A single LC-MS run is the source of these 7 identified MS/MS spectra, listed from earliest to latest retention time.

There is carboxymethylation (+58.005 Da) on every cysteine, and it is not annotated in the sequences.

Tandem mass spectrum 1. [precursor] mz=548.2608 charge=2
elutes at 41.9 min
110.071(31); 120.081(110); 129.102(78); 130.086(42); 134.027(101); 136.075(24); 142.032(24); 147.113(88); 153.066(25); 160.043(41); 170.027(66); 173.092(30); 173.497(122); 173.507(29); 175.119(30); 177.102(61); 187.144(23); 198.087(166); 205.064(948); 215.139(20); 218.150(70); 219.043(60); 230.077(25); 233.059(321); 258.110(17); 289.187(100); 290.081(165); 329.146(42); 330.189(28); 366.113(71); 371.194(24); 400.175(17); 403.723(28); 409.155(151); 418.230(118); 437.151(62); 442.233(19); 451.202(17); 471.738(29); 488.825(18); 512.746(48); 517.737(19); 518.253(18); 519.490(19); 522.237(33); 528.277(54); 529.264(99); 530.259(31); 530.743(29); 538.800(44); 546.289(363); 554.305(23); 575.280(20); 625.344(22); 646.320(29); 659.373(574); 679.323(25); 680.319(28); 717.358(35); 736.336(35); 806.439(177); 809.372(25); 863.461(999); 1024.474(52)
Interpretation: ACGFIQEAAK, 0.99
Annotated peaks: 863.461: y8, 205.064: a2, 659.373: y6, 546.289: y5, 233.059: b2, 806.439: y7, 290.081: b3, 409.155: a4, 418.230: y4, 120.081: imm F, 289.187: y3, 529.264: y5-NH3, 147.113: y1, 129.102: y1-H2O, 366.113: CGF internal, 218.150: y2, 437.151: b4, 219.043: CG internal, 528.277: y5-H2O, 1024.474: y9, 512.746: y9++, 130.086: y1-NH3, 329.146: QEA internal, 330.189: y6++, 403.723: y7++, 371.194: IQE internal, 442.233: IQEA internal, 258.110: QE internal

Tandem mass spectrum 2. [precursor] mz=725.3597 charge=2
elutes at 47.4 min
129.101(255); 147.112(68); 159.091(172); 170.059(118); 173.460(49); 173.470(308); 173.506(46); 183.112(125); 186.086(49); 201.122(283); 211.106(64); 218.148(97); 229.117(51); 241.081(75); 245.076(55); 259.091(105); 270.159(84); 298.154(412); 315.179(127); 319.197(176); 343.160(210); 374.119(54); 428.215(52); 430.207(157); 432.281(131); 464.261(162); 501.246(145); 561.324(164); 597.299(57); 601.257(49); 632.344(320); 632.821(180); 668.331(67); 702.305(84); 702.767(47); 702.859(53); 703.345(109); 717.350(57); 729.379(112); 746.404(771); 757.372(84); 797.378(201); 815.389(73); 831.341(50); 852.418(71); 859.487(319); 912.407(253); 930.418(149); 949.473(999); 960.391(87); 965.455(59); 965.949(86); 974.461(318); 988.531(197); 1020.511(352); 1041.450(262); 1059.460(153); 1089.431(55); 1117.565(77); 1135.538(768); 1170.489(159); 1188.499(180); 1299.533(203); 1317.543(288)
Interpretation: WKDAPSSVDAAFR, 0.90
Annotated peaks: 949.473: y9, 1135.538: y11, 298.154: b2-NH3, 1020.511: y10, 343.160: APSS internal, 159.091: imm W, 464.261: y4, 430.207: b3, 501.246: b4, 315.179: b2, 852.418: y8
Probable second peptide in the scan: EVTERAEDEEEINAELTAK, 3+, precursor 726.01. Ions: 147.112: y1, 218.148: y2, 229.117: b2, 319.197: y3, 432.281: y4, 561.324: y5, 746.404: y7, 815.389: b7, 859.487: y8, 930.418: b8, 988.531: y9, 1059.460: b9, 1117.565: y10, 1188.499: b10, 1317.543: b11

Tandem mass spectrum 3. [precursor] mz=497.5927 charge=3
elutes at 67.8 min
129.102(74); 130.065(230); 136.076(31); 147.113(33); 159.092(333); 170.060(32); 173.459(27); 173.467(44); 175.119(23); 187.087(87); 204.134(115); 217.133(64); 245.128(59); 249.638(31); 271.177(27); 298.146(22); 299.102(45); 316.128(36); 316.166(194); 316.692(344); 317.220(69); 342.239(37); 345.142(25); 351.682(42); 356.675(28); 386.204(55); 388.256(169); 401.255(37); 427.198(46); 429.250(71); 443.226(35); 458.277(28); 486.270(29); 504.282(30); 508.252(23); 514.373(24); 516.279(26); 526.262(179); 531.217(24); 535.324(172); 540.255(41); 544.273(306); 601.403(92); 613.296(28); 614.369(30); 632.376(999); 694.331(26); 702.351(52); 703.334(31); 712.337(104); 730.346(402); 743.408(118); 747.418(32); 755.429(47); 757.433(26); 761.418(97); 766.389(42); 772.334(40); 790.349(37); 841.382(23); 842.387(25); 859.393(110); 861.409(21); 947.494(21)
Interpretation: KAADGTWEPFALGK, 0.99
Annotated peaks: 632.376: y6, 730.346: b7, 316.692: y6++, 159.092: imm W, 544.273: b6, 316.166: PFA internal, 526.262: b6-H2O, 535.324: y5, 388.256: y4, 743.408: y7-H2O, 204.134: y2, 859.393: b8, 712.337: b7-H2O, 761.418: y7, 129.102: y1-H2O, 429.250: PFAL internal, 317.220: y3, 217.133: PF-CO internal, 245.128: PF internal, 386.204: b4, 316.128: WE internal, 443.226: b5, 147.113: y1, 486.270: PFALG internal, 356.675: b7-H2O++, 271.177: b3, 516.279: a6, 345.142: ADGT internal, 842.387: b8-H2O 13C, 841.382: b8-H2O, 947.494: y8

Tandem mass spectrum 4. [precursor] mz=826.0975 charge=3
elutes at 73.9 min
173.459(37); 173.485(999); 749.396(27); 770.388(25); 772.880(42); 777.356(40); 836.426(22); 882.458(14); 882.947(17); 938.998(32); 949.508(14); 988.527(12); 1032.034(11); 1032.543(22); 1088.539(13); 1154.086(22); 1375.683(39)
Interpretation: AVDQSVLLM(+15.99)KPEAELSPQSVYR, 0.90
Annotated peaks: 1375.683: y12, 938.998: y16++, 749.396: y6, 836.426: y7, 1032.543: y18++ 13C, 882.458: y15++, 949.508: y8, 988.527: y17++, 1032.034: y18++

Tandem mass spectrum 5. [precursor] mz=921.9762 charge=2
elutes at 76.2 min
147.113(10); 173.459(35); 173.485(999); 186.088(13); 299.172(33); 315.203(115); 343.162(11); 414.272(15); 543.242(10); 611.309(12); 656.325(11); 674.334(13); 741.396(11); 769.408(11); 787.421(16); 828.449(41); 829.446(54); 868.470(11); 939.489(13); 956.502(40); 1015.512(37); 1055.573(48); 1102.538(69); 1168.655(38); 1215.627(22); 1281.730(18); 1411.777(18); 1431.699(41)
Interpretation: ANLISEISGEPSQGAEIK, 0.90
Annotated peaks: 1102.538: y11, 829.446: y8, 1431.699: y14, 828.449: b8, 1015.512: y10, 299.172: b3, 1215.627: y12, 186.088: b2, 611.309: b6-NH3, 147.113: y1

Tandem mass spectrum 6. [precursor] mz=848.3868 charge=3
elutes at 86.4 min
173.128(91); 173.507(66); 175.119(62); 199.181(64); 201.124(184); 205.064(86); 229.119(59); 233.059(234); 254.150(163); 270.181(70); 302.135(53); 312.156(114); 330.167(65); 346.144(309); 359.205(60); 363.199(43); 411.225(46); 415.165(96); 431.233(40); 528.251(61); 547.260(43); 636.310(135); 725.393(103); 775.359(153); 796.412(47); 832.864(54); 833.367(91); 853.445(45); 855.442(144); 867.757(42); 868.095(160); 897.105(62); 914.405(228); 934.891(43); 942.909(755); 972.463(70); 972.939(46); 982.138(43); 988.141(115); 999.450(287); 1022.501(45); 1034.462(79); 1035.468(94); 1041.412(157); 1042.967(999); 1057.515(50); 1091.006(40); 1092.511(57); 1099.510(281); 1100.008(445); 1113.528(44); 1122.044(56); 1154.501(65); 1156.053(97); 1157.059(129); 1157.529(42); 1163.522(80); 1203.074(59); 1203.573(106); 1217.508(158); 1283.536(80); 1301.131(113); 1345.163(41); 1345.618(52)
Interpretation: ACLISLGYDVENDRQGDAEFNR, 0.99
Annotated peaks: 1042.967: y18++, 942.909: y16++, 1100.008: y19++ 13C, 346.144: b3, 999.450: y17++, 1099.510: y19++, 233.059: b2, 914.405: y15++, 201.124: IS internal, 775.359: y13++, 636.310: y5, 1156.053: y20++, 173.128: IS-CO internal, 833.367: y14++ 13C, 205.064: a2, 1034.462: y18-NH3++, 175.119: y1, 528.251: b5-H2O, 229.119: VE internal, 1092.511: y9, 832.864: y14++, 547.260: y4-H2O, 1091.006: y19-NH3++

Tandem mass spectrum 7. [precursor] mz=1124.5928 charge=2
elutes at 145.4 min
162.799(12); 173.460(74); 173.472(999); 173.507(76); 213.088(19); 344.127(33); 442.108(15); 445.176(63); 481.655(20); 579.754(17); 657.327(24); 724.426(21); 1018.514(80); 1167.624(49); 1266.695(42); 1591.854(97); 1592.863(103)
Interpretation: LVPDMTPEVVSEQVISYLTK, 0.90
Annotated peaks: 1592.863: y14 13C, 1591.854: y14, 1018.514: y18++, 1167.624: y10, 1266.695: y11, 657.327: b6, 724.426: y6

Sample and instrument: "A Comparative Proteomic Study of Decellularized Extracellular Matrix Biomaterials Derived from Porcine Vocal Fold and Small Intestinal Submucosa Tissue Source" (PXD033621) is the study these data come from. The sample is from Sus scrofa. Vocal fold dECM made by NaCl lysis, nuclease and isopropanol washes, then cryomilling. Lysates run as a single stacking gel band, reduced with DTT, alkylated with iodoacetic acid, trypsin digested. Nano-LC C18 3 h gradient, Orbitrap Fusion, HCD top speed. Experimental condition: material: vocal fold; treatment: native (not decellularized). Digestion of the proteins employed trypsin. The instrument in this experiment was Orbitrap Fusion.